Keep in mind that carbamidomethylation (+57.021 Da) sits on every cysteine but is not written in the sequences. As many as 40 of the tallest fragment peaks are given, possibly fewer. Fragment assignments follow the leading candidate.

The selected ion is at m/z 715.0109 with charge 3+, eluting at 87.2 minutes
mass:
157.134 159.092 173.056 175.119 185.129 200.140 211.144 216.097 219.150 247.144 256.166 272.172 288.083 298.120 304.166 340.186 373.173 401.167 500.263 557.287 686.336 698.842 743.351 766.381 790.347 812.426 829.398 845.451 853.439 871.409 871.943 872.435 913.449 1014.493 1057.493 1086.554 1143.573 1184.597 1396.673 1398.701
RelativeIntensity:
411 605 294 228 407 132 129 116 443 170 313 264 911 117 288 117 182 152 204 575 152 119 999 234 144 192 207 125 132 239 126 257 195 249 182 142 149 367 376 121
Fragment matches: 175.119 [y1 +R], 272.172 [y2 +P], 500.263 [y4 +PM], 557.287 [y5 +G], 686.336 [y6 +E], 743.351 [y7 +G], 871.409 [y8 +Q], 1057.493 [y9 +W], 1396.673 [y12 +PLE], 698.842 [y12^2+], 871.943 [y15^2+ +FAK], 1014.493 [y18^2+ +GDI], 173.056 [b2 +DG], 288.083 [b3 +D], 401.167 [b4 +I], 1086.554 [b10], 373.173 [a4], 200.140 [AK internal], 211.144 [PL internal], 340.186 [PLE internal], 159.092 [immonium W]
Best hit: DGDIFAKPLEWQGEGPMPR [99%]
PTMs: none
Error: -4.5 ppm
Explained intensity: 59%
Cleavages seen: 13 of 18
From protein: Ribonuclease R (rnr, A1B5Z3)
Taxon: Paracoccus denitrificans
Precursor neutral mass: 2142.011 Da
Order not fixed by the main ion series: F5-K7, P8-E10, P16-M17

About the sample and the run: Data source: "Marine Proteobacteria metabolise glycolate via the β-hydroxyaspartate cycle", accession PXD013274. Material from Paracoccus denitrificans PD1222 was analysed. Conditions of this sample: strain: PD1222; material: cells; time: mid-exponential phase; extract: SDS lysate, tryptic peptides (SP3). The digest was prepared with trypsin. What were the spectra measured on? Q Exactive.